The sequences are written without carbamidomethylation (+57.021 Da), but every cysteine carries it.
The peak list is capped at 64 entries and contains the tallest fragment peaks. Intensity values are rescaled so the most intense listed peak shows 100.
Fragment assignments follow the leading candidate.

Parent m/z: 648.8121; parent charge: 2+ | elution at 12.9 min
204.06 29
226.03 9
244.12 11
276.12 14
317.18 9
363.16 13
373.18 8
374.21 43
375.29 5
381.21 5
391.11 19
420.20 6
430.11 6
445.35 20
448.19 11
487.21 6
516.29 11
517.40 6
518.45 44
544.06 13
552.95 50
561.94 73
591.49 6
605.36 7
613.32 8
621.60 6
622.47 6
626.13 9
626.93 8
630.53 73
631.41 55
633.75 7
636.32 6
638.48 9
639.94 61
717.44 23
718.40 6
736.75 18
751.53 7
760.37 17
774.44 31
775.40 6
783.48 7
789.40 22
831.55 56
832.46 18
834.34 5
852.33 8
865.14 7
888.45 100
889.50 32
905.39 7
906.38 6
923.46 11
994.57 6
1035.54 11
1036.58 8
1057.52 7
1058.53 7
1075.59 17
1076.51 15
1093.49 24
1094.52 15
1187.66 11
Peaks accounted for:
204.06  y2
244.12  b3-H2O
317.18  y3
374.21  y4
375.29  y4 isotope
381.21  a4
391.11  b4-H2O
445.35  y5
448.19  b5-H2O
516.29  y6
518.45  y12++
552.95  y13-H2O++
561.94  y13++
605.36  y14++
613.32  y7-NH3
630.53  y7
639.94  prec-H2O++
717.44  y8
718.40  y8 isotope
774.44  y9
775.40  y9 isotope
831.55  y10
832.46  y10 isotope
834.34  b10-H2O
852.33  b10
888.45  y11
889.50  y11 isotope
905.39  b11-H2O
923.46  b11
1035.54  y12
1036.58  y12 isotope
1075.59  b13-H2O
1093.49  b13
1094.52  b13 isotope
Candidate peptides:
1) SSSFGGGSNAAGLGK (0.99)
Modified residues: none
Elemental formula: C53H85N17O21
Monoisotopic mass: 1295.6106 Da
Precursor error: -0.7 ppm
Share of listed intensity explained: 73%
Backbone bonds with an ion: 13 of 14
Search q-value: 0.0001
Protein: Uncharacterized protein (Tb08.28L1.130, Q57YZ6)
Location: 224-238
Taxon: Trypanosoma brucei
Measured neutral mass: 1295.610 Da

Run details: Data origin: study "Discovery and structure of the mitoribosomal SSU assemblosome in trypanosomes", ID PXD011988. The sample was sourced from Trypanosoma brucei brucei TREU927. Affinity-purified small subunit assembly intermediate of the Trypanosoma brucei mitochondrial ribosome was analysed by LC-MS/MS to inventory mitoribosomal proteins and maturation factors. The inventory supported a cryo-EM structure. No comparison groups are designed. Recorded for this sample: strain: TREU927; material: affinity-purified mitoribosomal small subunit assembly intermediate. Enzyme used for proteolysis: trypsin. Instrument for these spectra: LTQ Orbitrap Elite. MS2 resolution: low (0.5 m/z tolerance).